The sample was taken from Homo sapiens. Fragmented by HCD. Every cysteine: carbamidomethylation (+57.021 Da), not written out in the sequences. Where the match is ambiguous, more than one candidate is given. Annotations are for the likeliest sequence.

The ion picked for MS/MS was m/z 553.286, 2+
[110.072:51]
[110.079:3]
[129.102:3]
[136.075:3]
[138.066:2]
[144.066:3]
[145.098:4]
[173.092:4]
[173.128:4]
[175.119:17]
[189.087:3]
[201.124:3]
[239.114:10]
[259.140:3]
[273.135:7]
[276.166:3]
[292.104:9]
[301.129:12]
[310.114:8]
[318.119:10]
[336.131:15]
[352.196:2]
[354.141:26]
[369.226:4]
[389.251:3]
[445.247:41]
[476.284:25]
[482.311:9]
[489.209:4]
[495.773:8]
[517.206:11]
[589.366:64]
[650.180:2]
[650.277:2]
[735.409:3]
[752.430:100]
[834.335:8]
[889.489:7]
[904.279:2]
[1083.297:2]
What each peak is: H immonium at 110.072, Y immonium at 136.075, internal LS-CO at 173.128, y1 at 175.119, a2 at 189.087, internal LS at 201.124, internal TH at 239.114, y2-NH3 at 259.140, internal HY-CO at 273.135, y2 at 276.166, internal HY at 301.129, b3-H2O at 336.131, b3 at 354.141, y3 at 389.251, y7 2+ at 445.247, y4 at 476.284, a4 at 489.209, y8 2+ at 495.773, b4 at 517.206, y5 at 589.366, y6-NH3 at 735.409, y6 at 752.430, y7 at 889.489
Candidates, best first:
* DTHYLSLTR, very high
Mods: none | Chemical formula: C48H76N14O16 | Bond coverage: 8 of 8 | From protein: Beta-1,3-galactosyl-O-glycosyl-glycoprotein beta-1,6-N-acetylglucosaminyltransferase 3 (GCNT3, O95395) | Organism: Homo sapiens | Measured neutral mass: 1104.557 Da